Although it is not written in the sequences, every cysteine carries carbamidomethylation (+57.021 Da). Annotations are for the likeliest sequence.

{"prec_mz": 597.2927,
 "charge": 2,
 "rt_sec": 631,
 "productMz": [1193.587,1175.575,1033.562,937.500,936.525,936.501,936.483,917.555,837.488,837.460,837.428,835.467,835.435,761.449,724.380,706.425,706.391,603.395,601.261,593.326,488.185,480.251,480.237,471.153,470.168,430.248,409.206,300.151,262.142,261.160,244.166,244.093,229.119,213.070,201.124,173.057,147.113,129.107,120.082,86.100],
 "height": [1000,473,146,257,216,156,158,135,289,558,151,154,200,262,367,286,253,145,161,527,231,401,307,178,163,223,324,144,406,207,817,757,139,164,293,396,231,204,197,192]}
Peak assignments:
| m/z | ion |
|---|---|
| 147.113 | y1 |
| 262.142 | y2 |
| 409.206 | y3 |
| 480.251 | y4 |
| 593.326 | y5 |
| 706.425 | y6 |
| 835.467 | y7 |
| 936.501 | y8 |
| 1033.562 | y9 |
| 488.185 | b4 |
| 601.261 | b5 |
| 470.168 | b4-H2O |
| 1193.587 | prec |
| 86.100 | Imm-L/I |
| 120.082 | Imm-F |
Top candidate: CPTEIIAFDK (99%)
Modified residues: only the fixed ones; Chemical formula: C53H84N12O17S; Source protein: Alkyl hydroperoxide reductase C (ahpC, P21762); Location: 49-58; Species: Helicobacter pylori; Neutral mass: 1192.571 Da; Peptide ends: one end was not made by the enzyme; Residues the ladder does not order: none

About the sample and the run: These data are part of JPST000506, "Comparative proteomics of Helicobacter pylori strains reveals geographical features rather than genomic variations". The sample: organism: Helicobacter pylori. Protease: trypsin.